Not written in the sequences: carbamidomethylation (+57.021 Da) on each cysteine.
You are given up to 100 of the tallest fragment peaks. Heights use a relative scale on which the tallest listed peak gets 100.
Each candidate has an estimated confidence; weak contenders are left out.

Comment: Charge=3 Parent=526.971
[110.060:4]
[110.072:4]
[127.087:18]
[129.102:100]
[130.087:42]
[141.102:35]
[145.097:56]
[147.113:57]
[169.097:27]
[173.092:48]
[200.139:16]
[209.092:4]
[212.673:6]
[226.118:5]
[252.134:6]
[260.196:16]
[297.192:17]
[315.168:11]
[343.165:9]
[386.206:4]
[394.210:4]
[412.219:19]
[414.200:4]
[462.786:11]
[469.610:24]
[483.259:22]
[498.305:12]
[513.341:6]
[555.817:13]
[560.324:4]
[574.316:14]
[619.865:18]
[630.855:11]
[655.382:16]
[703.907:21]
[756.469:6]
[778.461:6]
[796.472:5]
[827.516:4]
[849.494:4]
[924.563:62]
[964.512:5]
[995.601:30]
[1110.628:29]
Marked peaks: 147.113: y1 | 260.196: y2 | 513.341: y5 | 756.469: y7 | 827.516: y8 | 924.563: y9 | 462.786: y9²⁺ | 995.601: y10 | 498.305: y10²⁺ | 1110.628: y11 | 555.817: y11²⁺ | 619.865: y12²⁺ | 655.382: y13²⁺ | 703.907: y14²⁺ | 469.610: y14³⁺ | 173.092: b2 | 412.219: b9²⁺ | 129.102: y1-H2O | 130.087: y1-NH3 | 252.134: b3-H2O | 145.097: a2 | 141.102: PA-CO internal | 169.097: PA internal | 200.139: AK internal | 297.192: PAK internal | 315.168: AKD internal | 386.206: AKDA internal | 483.259: PAKDA internal
Rank 1: ATPAKDAPASRPGVLK - 99%
Explained intensity: 87%
Bond coverage: 11 of 15
Order not fixed by the main ion series: A1-T2, S10-R11, P12-V14

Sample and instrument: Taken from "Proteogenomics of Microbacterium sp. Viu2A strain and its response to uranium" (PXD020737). Taxon: Microbacterium sp. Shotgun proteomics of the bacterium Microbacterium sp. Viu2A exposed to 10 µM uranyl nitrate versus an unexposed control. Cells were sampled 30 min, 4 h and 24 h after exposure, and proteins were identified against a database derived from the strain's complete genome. The sample: strain: Viu2A. Proteins were proteolysed with trypsin. Analysis was carried out on Q Exactive HF.